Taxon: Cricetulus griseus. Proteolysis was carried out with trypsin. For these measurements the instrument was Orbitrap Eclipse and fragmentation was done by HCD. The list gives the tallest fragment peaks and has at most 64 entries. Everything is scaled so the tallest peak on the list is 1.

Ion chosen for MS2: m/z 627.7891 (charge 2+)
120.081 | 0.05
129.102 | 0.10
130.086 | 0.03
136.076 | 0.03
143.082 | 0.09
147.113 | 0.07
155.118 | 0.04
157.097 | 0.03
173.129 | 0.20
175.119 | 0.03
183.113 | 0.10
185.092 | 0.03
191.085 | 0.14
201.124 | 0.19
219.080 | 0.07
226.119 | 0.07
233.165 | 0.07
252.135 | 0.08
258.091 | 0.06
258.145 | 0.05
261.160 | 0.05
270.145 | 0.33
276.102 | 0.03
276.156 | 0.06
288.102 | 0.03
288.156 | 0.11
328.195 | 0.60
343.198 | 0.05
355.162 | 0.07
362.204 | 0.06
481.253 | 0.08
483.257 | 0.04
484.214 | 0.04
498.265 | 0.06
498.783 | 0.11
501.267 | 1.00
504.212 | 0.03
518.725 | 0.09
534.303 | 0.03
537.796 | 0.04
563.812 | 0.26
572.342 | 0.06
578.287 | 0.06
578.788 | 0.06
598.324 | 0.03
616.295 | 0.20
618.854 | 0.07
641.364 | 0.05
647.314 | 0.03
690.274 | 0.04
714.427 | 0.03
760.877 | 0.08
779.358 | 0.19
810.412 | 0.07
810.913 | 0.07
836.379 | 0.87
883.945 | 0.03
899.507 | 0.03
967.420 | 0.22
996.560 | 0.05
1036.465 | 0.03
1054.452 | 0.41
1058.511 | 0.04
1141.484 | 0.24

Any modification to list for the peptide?
Nope.

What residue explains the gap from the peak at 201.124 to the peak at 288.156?
The peaks are 87.032 apart, matching serine (S) with residue mass 87.032.

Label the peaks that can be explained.
y4 (501.27), y7 (836.38), y9 (1054.45), b3-H2O (270.15), y10 (1141.48), y8 (967.42), a2 (173.13), y5 (616.30), b2 (201.12), y6 (779.36), internal SM-CO (191.09), b3 (288.16), b2-H2O (183.11), y1-H2O (129.10), y9-H2O²⁺ (518.73), internal PQ (226.12), y1 (147.11), internal PQE (355.16), internal SM (219.08), internal SMG-H2O (258.09), y2 (276.16), y2-H2O (258.15), y8²⁺ (484.21), y4-H2O (483.26), immonium Y (136.08), y1-NH3 (130.09), internal YDPQ (504.21), internal SMG (276.10)

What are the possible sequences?
1) LSSMGYDPQEK (prob. 0.99)

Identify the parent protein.
Propionyl-CoA carboxylase alpha chain, mitochondrial (Pcca, A0A8C2M6S9), residues 46 to 56; the same sequence is also encoded elsewhere (other genes: 1).

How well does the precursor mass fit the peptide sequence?
The mass error is +3.1 ppm, as the calculated m/z is 627.7872.